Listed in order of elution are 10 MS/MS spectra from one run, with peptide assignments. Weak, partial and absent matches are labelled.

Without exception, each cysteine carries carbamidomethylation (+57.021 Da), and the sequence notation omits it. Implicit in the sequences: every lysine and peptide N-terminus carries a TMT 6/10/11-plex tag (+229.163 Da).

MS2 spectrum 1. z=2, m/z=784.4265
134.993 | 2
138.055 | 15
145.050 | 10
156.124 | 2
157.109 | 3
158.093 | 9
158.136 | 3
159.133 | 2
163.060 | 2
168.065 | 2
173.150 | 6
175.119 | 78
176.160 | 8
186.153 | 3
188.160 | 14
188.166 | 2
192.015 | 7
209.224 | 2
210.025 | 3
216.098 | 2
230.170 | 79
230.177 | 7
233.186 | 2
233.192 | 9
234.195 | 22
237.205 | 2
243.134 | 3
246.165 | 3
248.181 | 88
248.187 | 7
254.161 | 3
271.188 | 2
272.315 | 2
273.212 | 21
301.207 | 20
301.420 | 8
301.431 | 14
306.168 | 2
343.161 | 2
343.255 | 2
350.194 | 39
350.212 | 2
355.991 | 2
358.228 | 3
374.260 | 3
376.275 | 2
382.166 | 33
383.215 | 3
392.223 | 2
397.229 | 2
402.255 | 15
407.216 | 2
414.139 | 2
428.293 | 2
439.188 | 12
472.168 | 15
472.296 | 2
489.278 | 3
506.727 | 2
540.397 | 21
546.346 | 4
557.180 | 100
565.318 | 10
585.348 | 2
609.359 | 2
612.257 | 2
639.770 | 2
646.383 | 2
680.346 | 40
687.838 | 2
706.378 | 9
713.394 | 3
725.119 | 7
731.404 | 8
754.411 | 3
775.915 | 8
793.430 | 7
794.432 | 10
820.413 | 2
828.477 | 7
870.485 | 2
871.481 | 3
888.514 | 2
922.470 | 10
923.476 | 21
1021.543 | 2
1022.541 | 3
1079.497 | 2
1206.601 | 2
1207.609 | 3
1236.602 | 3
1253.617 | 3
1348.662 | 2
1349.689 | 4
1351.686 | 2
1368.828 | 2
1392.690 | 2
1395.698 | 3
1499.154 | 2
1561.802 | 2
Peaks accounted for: 175.119 [y1]; 301.207 [b1]; 402.255 [b2]; 565.318 [b3]; 680.346 [b4]; 793.430 [b5]; 922.470 [b6]; 1021.543 [b7]; 157.109 [y1-H2O]; 158.093 [y1-NH3]; 870.485 [y7-NH3]; 273.212 [a1]; 374.260 [a2]; 343.161 [internal EVN]; 230.170 [whole tag]; 794.432 [b5 isotope]; 871.481 [y7-NH3 isotope]; 923.476 [b6 isotope]; 1022.541 [b7 isotope]
ID: ATYDIEVNTRR picked at isotope +1
Conf.: 99%
Intensity explained: 36%; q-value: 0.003

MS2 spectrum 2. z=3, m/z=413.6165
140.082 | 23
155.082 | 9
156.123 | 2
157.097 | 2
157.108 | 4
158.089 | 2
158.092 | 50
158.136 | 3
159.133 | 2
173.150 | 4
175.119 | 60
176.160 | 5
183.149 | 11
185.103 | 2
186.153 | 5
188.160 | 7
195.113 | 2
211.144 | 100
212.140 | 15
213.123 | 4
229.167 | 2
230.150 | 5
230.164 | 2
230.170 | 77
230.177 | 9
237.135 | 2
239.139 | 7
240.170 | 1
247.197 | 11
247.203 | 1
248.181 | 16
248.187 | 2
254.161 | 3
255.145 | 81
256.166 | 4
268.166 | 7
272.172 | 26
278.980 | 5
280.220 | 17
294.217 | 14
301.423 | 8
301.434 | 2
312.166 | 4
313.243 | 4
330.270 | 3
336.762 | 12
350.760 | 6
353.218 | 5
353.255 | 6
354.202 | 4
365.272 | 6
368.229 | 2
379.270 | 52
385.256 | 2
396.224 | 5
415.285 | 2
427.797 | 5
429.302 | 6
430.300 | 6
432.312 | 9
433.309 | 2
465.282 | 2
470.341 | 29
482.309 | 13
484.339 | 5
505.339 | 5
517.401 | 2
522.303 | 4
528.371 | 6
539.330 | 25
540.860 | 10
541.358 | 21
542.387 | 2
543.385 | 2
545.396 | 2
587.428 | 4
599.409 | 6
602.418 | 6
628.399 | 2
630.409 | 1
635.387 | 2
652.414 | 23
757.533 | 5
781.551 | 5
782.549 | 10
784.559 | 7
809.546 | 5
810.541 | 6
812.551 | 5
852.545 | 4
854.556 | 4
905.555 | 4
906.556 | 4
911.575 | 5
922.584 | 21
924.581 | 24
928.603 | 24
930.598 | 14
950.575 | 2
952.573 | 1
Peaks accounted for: 175.119 [y1]; 272.172 [y2]; 385.256 [y3]; 482.309 [y4]; 539.330 [y5]; 652.414 [y6]; 587.428 [b1]; 294.217 [b1++]; 350.760 [b2++]; 757.533 [b3]; 379.270 [b3++]; 427.797 [b4++]; 484.339 [b5++]; 157.108 [y1-H2O]; 158.092 [y1-NH3]; 254.161 [y2-H2O]; 255.145 [y2-NH3]; 368.229 [y3-NH3]; 465.282 [y4-NH3]; 522.303 [y5-NH3]; 635.387 [y6-NH3]; 268.166 [internal LGP]; 230.170 [whole tag]
ID: KLGPLPR
Conf.: 99%
Intensity explained: 44%; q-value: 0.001

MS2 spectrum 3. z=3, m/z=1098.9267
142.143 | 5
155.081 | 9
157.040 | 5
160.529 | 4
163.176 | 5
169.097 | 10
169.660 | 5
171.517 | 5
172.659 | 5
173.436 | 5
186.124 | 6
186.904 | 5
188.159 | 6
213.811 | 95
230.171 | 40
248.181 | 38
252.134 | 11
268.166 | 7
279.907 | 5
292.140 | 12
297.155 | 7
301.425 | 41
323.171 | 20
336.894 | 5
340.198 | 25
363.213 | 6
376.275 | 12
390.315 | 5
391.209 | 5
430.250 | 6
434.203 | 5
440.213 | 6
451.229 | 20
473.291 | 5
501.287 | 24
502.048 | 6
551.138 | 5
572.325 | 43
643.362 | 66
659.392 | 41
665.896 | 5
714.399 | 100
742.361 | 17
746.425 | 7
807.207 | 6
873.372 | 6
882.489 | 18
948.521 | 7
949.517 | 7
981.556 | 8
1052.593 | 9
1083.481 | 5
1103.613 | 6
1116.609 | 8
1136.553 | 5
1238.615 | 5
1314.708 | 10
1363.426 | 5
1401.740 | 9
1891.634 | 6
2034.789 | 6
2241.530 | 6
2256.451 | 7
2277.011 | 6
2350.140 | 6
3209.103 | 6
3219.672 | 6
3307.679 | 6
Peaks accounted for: 376.275 [y1]; 659.392 [y4]; 746.425 [y5]; 948.521 [y7]; 1116.609 [y9]; 1314.708 [y11]; 1401.740 [y12]; 430.250 [b2]; 501.287 [b3]; 572.325 [b4]; 643.362 [b5]; 714.399 [b6]; 882.489 [b8]; 981.556 [b9]; 1052.593 [b10]; 473.291 [a3]; 252.134 [internal PGP]; 268.166 [internal PAV]; 292.140 [internal PGH]; 297.155 [internal PAQ]; 323.171 [internal APGP]; 391.209 [internal PGHV]; 451.229 [internal PGPAQ]; 230.171 [whole tag]; 949.517 [y7 isotope]
ID: AEAAAAPAVAPGPAQPGHVSPTPATTSPGEK picked at isotope +1
Conf.: 98%
Intensity explained: 54%; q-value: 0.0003; Protein's organism: Mus musculus

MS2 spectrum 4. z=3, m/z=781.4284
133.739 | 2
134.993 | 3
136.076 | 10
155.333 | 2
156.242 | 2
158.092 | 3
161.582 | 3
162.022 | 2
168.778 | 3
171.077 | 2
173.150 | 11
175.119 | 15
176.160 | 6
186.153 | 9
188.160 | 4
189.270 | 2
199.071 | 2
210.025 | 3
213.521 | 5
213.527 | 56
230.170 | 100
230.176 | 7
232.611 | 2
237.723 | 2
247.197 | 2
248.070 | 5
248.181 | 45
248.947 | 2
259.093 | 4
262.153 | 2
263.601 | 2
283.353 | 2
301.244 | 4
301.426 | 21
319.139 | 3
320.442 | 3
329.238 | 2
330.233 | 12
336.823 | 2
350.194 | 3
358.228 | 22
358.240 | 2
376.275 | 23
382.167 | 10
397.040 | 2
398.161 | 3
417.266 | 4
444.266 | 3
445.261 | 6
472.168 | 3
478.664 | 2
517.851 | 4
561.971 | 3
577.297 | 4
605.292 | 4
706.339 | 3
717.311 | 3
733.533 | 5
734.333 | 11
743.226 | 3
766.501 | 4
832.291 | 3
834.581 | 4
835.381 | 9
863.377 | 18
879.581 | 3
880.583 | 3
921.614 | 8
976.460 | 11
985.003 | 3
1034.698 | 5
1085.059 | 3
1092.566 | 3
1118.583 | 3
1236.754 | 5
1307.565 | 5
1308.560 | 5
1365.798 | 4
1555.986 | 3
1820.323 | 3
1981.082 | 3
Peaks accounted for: 376.275 [y1]; 733.533 [y2]; 834.581 [y3]; 921.614 [y4]; 1034.698 [y5]; 517.851 [y5++]; 1236.754 [y7]; 1365.798 [y8]; 358.228 [b1]; 445.261 [b2]; 605.292 [b3]; 734.333 [b4]; 863.377 [b5]; 976.460 [b6]; 1307.565 [b9]; 717.311 [b4-NH3]; 330.233 [a1]; 417.266 [a2]; 577.297 [a3]; 706.339 [a4]; 835.381 [a5]; 230.170 [whole tag]; 1308.560 [b9 isotope]
ID: QSCEELESDLSTKK picked at isotope +1
Conf.: 99%
Intensity explained: 46%; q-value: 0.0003; Protein's organism: Mus musculus

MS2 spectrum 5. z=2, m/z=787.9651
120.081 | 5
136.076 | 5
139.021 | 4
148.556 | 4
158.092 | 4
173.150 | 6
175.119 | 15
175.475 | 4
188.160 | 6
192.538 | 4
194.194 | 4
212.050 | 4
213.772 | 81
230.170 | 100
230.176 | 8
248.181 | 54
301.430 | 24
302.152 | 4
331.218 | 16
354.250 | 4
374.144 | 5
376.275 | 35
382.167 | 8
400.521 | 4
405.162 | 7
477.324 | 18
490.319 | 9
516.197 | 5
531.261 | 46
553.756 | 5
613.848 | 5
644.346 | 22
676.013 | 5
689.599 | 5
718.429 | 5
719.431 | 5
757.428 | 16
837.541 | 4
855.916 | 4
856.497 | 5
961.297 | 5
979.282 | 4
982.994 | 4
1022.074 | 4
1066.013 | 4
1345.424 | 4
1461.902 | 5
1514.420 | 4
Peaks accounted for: 376.275 [y1]; 490.319 [y2]; 718.429 [y4]; 531.261 [b3]; 644.346 [b4]; 757.428 [b5]; 856.497 [b6]; 331.218 [a1]; 230.170 [whole tag]; 719.431 [y4 isotope]
ID: EGDLIVEVNK picked at isotope +1
Conf.: 99%
Intensity explained: 43%; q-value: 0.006; Protein's organism: Mus musculus

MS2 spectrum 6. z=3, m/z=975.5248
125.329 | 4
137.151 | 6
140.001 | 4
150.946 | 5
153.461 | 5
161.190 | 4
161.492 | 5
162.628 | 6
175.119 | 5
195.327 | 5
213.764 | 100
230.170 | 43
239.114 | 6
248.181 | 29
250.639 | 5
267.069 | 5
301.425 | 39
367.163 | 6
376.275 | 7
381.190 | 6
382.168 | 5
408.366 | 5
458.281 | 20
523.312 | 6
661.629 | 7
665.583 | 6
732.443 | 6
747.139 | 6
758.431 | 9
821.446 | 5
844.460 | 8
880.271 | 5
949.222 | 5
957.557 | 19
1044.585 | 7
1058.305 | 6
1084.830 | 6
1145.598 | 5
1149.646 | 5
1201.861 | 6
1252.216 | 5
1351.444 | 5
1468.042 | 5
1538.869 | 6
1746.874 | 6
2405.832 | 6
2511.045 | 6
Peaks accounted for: 376.275 [y1]; 732.443 [y4]; 957.557 [y6]; 1044.585 [y7]; 458.281 [b2]; 844.460 [b6]; 230.170 [whole tag]
ID: VELADSVESSPPSITHSPQNELK picked at isotope +2
Conf.: 90%
Intensity explained: 23%; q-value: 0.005; Protein's organism: Mus musculus

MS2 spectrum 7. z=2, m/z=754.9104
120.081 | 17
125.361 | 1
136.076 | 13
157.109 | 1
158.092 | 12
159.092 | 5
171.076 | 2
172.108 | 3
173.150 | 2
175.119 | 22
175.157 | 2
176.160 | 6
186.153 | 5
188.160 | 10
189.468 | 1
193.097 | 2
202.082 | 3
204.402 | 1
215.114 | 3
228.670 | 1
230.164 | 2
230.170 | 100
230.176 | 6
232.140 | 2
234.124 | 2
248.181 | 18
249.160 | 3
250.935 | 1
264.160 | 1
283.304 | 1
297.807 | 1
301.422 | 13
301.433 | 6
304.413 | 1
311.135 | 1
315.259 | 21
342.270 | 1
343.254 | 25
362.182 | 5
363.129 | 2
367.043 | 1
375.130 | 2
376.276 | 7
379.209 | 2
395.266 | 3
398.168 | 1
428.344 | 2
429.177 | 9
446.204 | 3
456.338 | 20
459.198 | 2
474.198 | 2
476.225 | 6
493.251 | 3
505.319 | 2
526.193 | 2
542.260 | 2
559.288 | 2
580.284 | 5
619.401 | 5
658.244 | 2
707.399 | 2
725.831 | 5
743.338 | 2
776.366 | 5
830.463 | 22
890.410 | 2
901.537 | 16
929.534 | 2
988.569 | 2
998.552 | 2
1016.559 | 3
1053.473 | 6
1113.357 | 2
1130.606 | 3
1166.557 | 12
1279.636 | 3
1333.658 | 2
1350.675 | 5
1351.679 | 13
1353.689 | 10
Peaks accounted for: 175.119 [y1]; 232.140 [y2]; 379.209 [y3]; 493.251 [y4]; 580.284 [y5]; 776.366 [y7]; 890.410 [y8]; 1053.473 [y9]; 1166.557 [y10]; 343.254 [b1]; 456.338 [b2]; 619.401 [b3]; 830.463 [b5]; 929.534 [b6]; 1016.559 [b7]; 1130.606 [b8]; 157.109 [y1-H2O]; 158.092 [y1-NH3]; 215.114 [y2-NH3]; 362.182 [y3-NH3]; 476.225 [y4-NH3]; 998.552 [b7-H2O]; 315.259 [a1]; 428.344 [a2]; 901.537 [a6]; 988.569 [a7]; 202.082 [internal SN]; 311.135 [internal NN[Ammonia-loss]V]; 375.130 [internal YNN[Ammonia-loss]]; 398.168 [internal NN[Ammonia-loss]VS]; 474.198 [internal YNN[Ammonia-loss]V]; 120.081 [Imm-F]; 136.076 [Imm-Y]; 230.170 [whole tag]
ID: LLYNN[Ammonia-loss]VSNFGR
Conf.: 55%
Alternative assignments: LLYN[Ammonia-loss]NVSNFGR 20%
Localization is not certain.

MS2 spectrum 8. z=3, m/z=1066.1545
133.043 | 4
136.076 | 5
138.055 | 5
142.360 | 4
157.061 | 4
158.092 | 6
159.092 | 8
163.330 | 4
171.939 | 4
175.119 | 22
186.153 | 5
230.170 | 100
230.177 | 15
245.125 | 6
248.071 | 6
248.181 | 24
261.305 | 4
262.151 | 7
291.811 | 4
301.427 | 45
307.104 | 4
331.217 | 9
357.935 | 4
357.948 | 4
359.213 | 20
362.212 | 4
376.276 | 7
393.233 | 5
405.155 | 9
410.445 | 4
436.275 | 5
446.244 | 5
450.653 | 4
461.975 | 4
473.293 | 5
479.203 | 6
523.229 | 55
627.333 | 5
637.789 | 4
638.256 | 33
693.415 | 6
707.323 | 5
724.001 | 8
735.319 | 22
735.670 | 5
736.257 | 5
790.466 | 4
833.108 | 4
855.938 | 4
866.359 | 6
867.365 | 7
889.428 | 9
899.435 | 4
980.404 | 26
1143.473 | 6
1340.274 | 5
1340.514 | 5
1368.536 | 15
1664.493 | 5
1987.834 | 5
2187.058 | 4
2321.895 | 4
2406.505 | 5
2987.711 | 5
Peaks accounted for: 175.119 [y1]; 262.151 [y2]; 523.229 [y4]; 638.256 [y5]; 1143.473 [y9]; 359.213 [b1]; 446.244 [b2]; 735.319 [b4]; 866.359 [b5]; 980.404 [b6]; 1368.536 [b9]; 158.092 [y1-NH3]; 245.125 [y2-NH3]; 405.155 [y3-NH3]; 736.257 [y6-NH3]; 331.217 [a1]; 707.323 [a4]; 248.071 [internal SC]; 473.293 [internal DK]; 133.043 [Imm-C(cam)]; 136.076 [Imm-Y]; 159.092 [Imm-W]; 230.170 [whole tag]; 867.365 [b5 isotope]
ID: ESCEMNWSDKVEVYNIDDTCSR picked at isotope +1
Conf.: 98%
Intensity explained: 60%; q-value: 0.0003; Protein's organism: Mus musculus

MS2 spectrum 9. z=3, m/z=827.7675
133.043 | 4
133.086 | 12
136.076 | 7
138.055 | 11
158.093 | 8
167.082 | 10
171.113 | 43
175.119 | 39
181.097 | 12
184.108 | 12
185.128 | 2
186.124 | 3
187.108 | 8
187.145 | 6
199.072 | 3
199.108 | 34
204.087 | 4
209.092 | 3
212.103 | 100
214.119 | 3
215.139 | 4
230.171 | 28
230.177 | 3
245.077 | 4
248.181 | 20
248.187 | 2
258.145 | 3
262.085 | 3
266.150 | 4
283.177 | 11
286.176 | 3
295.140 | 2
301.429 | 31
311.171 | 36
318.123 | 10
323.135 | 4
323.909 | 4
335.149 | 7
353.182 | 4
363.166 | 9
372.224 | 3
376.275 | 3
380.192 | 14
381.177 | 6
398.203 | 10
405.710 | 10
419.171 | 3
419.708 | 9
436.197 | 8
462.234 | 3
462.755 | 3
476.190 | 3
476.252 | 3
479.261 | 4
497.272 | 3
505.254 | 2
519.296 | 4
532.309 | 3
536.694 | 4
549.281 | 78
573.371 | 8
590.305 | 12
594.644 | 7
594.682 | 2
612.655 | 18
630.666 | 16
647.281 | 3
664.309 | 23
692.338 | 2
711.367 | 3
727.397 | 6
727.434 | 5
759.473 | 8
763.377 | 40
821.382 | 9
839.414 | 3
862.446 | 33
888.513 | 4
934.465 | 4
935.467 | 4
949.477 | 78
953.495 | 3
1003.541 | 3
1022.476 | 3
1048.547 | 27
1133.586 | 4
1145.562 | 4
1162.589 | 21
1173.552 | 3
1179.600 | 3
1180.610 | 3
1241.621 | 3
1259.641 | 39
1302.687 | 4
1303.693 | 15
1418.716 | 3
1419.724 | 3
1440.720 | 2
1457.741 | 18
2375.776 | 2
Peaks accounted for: 175.119 [y1]; 573.371 [y5]; 759.473 [y7]; 888.513 [y8]; 1003.541 [y9]; 1302.687 [y12]; 419.708 [b4++]; 476.252 [b5++]; 1179.600 [b7]; 590.305 [b7++]; 158.093 [y1-NH3]; 372.224 [y3-NH3]; 186.124 [y3-H2O++]; 532.309 [b2-NH3]; 692.338 [b3-NH3]; 821.382 [b4-NH3]; 934.465 [b5-NH3]; 133.043 [Imm-C(cam)]; 136.076 [Imm-Y]; 230.171 [whole tag]; 935.467 [b5-NH3 isotope]; 1180.610 [b7 isotope]
ID: YRCELIN[Deamidated]GIEDESVALTLR
Conf.: 90%
Intensity explained: 15%; Protein's organism: Mus musculus

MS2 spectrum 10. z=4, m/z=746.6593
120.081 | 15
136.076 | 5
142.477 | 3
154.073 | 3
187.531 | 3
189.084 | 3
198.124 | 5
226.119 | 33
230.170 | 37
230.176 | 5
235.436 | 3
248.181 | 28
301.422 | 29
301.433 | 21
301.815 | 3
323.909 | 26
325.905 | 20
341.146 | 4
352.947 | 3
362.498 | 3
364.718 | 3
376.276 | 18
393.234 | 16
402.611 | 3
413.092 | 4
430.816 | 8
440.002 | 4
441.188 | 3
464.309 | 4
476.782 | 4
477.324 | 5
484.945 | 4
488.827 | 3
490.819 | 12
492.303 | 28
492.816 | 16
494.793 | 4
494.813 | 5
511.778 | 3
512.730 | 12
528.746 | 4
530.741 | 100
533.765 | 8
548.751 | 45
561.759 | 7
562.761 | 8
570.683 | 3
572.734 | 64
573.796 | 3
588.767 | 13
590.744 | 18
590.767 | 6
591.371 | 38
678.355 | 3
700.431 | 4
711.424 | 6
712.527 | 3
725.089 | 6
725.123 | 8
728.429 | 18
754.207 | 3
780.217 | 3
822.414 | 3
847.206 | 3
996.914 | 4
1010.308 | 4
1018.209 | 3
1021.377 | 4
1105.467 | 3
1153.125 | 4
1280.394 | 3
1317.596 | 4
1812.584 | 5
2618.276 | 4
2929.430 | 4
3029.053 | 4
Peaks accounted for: 376.276 [y1]; 477.324 [y2]; 711.424 [y4]; 393.234 [b1]; 492.303 [b2]; 591.371 [b3]; 728.429 [b4]; 364.718 [b4++]; 464.309 [a2]; 700.431 [a4]; 120.081 [Imm-F]; 136.076 [Imm-Y]; 230.170 [whole tag]
ID: YVVHPQISALNADRWYQSFTK picked at isotope +2
Conf.: 85%
Intensity explained: 23%; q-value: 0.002; Protein's organism: Mus musculus

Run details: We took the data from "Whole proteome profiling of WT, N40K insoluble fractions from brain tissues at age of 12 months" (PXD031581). Origin (species): Mus musculus. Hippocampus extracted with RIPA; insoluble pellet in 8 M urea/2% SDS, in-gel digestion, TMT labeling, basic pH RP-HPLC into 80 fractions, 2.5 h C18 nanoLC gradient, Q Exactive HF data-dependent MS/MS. The sample: run type: fraction series; material: hippocampus; time: 12 months of age; extract: RIPA-insoluble fraction (8 M urea, 2% SDS); tmt mix: wild type and N40K transgenic; fraction: 32. Enzyme: trypsin. Fragment spectra were generated by HCD and measured on Q Exactive HF.